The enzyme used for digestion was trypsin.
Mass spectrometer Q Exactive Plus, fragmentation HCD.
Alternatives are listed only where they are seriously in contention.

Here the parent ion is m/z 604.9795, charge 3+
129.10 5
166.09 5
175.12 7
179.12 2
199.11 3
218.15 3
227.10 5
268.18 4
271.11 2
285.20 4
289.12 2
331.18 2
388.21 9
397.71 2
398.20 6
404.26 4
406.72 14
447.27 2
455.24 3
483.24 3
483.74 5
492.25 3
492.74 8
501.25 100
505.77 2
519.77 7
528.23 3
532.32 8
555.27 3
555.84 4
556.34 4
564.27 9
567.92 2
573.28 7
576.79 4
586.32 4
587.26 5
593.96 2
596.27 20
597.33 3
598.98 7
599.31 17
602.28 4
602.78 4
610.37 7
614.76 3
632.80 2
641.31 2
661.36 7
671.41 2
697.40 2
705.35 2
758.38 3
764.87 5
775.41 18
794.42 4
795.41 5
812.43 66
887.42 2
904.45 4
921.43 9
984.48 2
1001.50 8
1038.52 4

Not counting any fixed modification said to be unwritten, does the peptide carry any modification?
Nope.

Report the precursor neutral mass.
M = (m/z − 1.00728) × 3 = 1811.917 Da.

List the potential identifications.
KRPLDSDPENEQTKR
Estimated confidence: firm, 99%

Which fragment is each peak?
175.12 → y1
199.11 → internal-PE-CO
227.10 → internal-PE
268.18 → b2-NH3
285.20 → b2
331.18 → y5^2+
388.21 → y6^2+
397.71 → b7-H2O^2+
398.20 → b7-NH3^2+
404.26 → y3
406.72 → b7^2+
455.24 → b8^2+
492.25 → y8-H2O^2+
492.74 → y8-NH3^2+
501.25 → y8^2+
519.77 → b9^2+
528.23 → internal-PLDSD
532.32 → y4
576.79 → b10^2+
598.98 → precursor-H2O^3+
599.31 → precursor-NH3^3+
602.28 → y10^2+
602.78 → y10^2+ isotope
610.37 → b5
632.80 → b11-NH3^2+
641.31 → b11^2+
661.36 → y5
697.40 → b6
758.38 → y6-NH3
764.87 → y13^2+
775.41 → y6
794.42 → b7-H2O
795.41 → b7-NH3
812.43 → b7
887.42 → y7-NH3
904.45 → y7
984.48 → y8-NH3
1001.50 → y8
1038.52 → b9

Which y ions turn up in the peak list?
y1, y3, y4, y5, y6, y7, y8, y10 and y13.

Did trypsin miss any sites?
2 missed: after K1 and K14.

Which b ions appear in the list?
b2, b5, b6, b7, b8, b9, b10 and b11.